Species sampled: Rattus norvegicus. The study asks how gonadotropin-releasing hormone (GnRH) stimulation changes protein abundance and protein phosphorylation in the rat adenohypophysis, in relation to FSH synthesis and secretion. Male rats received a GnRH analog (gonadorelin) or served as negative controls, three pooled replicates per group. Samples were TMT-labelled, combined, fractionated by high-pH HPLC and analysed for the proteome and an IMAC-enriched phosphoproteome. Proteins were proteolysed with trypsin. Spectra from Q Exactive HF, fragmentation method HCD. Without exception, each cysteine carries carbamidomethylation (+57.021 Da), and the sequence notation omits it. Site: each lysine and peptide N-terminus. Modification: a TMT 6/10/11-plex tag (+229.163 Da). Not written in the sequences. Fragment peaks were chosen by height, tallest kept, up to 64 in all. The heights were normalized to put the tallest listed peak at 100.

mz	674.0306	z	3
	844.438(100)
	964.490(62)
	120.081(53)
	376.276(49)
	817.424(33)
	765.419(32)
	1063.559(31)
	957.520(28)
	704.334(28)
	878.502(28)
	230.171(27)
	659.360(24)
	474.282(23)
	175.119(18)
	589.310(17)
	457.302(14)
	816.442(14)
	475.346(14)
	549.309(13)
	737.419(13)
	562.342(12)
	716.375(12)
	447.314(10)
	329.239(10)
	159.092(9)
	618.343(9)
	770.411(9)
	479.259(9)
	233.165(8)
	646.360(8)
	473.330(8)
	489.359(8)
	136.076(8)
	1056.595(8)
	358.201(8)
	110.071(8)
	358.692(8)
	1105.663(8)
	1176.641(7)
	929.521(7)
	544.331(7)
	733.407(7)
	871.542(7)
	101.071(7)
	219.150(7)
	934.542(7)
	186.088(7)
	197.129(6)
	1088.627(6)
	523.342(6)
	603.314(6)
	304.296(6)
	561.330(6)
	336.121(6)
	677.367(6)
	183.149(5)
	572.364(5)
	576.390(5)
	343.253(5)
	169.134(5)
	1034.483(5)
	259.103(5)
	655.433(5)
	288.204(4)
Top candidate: VQSDGQIVFIDDWIR (0.99)
Modified residues: only the fixed ones
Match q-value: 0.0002
Protein: ATP-dependent RNA helicase A (Dhx9, A0A8I6ABZ7)
Organism: Rattus norvegicus
Precursor neutral mass: 2019.070 Da
Residues the ladder does not order: none
Explained peaks: {"immonium Q": 101.07, "immonium F": 120.08, "immonium W": 159.09, "y(1)": 175.12, "internal GQ": 186.09, "cleaved tag": 230.17, "y(2)": 288.20, "b(1)": 329.24, "b(2)": 457.30, "y(3)": 474.28, "b(3)": 544.33, "y(4)": 589.31, "b(4)": 659.36, "y(5)": 704.33, "b(5)": 716.38, "a(6)": 816.44, "y(6)": 817.42, "b(6)": 844.44, "a(7)": 929.52, "b(7)": 957.52, "y(7)": 964.49, "b(8)": 1056.60, "y(8)": 1063.56, "y(9)": 1176.64}